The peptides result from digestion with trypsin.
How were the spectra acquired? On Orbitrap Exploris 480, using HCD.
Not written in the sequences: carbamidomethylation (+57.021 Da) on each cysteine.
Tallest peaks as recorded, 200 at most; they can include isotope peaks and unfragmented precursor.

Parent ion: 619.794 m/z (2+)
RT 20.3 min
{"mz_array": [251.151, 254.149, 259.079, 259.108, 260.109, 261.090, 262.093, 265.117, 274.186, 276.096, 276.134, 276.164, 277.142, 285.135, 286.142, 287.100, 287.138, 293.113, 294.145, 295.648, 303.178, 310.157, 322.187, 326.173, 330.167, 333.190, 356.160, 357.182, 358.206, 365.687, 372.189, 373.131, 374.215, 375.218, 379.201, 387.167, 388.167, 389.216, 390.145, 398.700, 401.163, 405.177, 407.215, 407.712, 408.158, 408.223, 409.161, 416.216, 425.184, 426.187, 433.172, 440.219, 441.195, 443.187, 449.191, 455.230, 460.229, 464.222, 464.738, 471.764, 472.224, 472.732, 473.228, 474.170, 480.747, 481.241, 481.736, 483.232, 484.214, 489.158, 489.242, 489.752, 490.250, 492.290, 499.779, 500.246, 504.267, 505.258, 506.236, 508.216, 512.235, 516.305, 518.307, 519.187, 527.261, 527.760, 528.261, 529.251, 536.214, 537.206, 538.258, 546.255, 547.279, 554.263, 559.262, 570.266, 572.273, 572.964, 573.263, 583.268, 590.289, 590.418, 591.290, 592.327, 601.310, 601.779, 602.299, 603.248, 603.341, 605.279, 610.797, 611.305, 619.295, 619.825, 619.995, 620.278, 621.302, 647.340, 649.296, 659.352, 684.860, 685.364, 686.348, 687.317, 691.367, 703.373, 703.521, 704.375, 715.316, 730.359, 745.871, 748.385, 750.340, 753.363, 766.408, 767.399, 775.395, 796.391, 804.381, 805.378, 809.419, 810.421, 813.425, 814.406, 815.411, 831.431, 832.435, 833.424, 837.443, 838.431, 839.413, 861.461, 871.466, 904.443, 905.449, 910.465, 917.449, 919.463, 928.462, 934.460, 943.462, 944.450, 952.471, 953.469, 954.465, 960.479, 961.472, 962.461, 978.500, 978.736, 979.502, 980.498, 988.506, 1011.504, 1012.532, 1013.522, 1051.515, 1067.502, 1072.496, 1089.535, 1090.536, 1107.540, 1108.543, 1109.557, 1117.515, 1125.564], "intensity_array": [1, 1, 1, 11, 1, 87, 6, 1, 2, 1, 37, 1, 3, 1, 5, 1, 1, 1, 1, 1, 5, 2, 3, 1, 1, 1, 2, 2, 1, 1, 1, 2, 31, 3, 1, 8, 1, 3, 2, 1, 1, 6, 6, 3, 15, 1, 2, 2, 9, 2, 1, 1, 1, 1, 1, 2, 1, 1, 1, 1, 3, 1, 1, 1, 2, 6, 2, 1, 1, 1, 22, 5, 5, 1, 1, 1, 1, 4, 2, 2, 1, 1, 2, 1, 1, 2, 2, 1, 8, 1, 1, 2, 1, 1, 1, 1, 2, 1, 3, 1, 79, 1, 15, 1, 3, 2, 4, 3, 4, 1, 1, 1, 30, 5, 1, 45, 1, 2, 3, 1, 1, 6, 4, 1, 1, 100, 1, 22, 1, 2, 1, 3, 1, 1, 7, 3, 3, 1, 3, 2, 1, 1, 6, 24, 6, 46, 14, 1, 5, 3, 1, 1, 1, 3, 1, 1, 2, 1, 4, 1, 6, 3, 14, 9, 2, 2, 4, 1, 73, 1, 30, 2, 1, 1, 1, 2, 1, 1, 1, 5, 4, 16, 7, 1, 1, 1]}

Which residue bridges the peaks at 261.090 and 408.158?
For a gap of 147.068, the match is phenylalanine (F), with residue mass 147.068.

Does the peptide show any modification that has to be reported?
No modification to report.

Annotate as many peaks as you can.
y2 (303.18), y3 (374.22), y4 (489.24), y5 (590.29), y5^2 (295.65), y6 (703.37), y7 (831.43), y7^2 (416.22), y8 (978.50), y8^2 (489.75), y9 (1107.54), b2 (261.09), b3 (408.16), b4 (536.21), b5 (649.30), y5-18 (572.27), y5-17 (573.26), y5-17^2 (287.14), y6-18 (685.36), y6-17 (686.35), y7-18 (813.43), y7-17 (814.41), y7-18^2 (407.22), y8-17 (961.47), y8-18^2 (480.75), y8-17^2 (481.24), y9-18 (1089.54), b3-18 (390.15), b4-17 (519.19), a5 (621.30), int. FQ (276.13), int. LTD (330.17), int. EFQ-18 (387.17), int. FQL (389.22), int. EFQ (405.18), b2 13C (262.09), y3 13C (375.22), int. EFQ-18 13C (388.17), b3 13C (409.16), y8^2 13C (490.25), y5 13C (591.29), y6 13C (704.38), y7-17 13C (815.41), y7 13C (832.44), y8 13C (979.50), y8 13C2 (980.50), y9-18 13C (1090.54), y9 13C (1108.54)

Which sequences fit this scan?
MEFQLTDAQR
Est. probability: 0.99

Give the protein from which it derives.
Acyl-CoA dehydrogenase (BHS09_29615, A0AAE6G4U7), residues 1 to 10; the same sequence is also encoded elsewhere (other genes: 1).

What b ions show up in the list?
b2, b3, b4 and b5.

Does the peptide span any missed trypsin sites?
There are none.

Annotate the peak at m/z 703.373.
The ion observed at m/z 703.373 is y6. It represents the last 6 residues (LTDAQR), charge 1+.